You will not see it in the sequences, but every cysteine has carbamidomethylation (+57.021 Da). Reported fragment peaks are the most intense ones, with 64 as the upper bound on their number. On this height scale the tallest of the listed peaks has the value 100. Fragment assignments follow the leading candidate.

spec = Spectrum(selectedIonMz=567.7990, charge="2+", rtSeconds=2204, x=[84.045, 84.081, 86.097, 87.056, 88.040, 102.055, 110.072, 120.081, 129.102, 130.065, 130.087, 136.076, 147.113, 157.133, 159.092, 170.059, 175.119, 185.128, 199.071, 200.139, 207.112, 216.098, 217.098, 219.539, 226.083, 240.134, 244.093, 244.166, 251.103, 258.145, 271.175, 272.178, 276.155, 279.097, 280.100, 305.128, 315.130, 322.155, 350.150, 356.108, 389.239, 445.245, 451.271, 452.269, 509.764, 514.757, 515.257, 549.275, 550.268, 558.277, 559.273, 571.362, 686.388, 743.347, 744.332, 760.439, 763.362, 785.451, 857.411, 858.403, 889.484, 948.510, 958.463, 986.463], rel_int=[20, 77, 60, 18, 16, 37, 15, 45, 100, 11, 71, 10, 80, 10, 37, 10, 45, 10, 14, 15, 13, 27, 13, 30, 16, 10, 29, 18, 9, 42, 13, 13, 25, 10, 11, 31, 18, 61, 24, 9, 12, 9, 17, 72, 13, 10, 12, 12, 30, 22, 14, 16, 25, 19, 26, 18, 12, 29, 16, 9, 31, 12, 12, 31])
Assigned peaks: 147.11: y1 +K; 244.17: y2 +P; 571.36: y6; 686.39: y7 +D; 785.45: y8 +V; 948.51: y9 +Y; 350.15: b2 +WY; 129.10: y1-H2O; 130.09: y1-NH3; 322.16: a2; 244.09: DGA internal; 271.18: AAK internal; 315.13: DGAA internal; 84.08: immonium K-NH3; 88.04: immonium D; 136.08: immonium Y; 159.09: immonium W
Leading candidate: WYVDGAAKPK (0.99)
Mods: none
Chemical formula: C54H79N13O14
Calculated mass: 1133.5869 Da
Bonds covered: 6 of 9
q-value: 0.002
Source protein: NADH dehydrogenase [ubiquinone] iron-sulfur protein 4, mitochondrial (ND-18, Q9VWI0)
Neutral mass: 1133.583 Da
Residues whose order the peaks leave open: G5-K8

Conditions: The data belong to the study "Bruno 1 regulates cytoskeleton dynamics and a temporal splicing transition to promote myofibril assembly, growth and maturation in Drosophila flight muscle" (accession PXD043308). The biological source of the sample is Drosophila melanogaster. The protease here was trypsin. For these measurements the instrument was Q Exactive HF and fragmentation was done by HCD.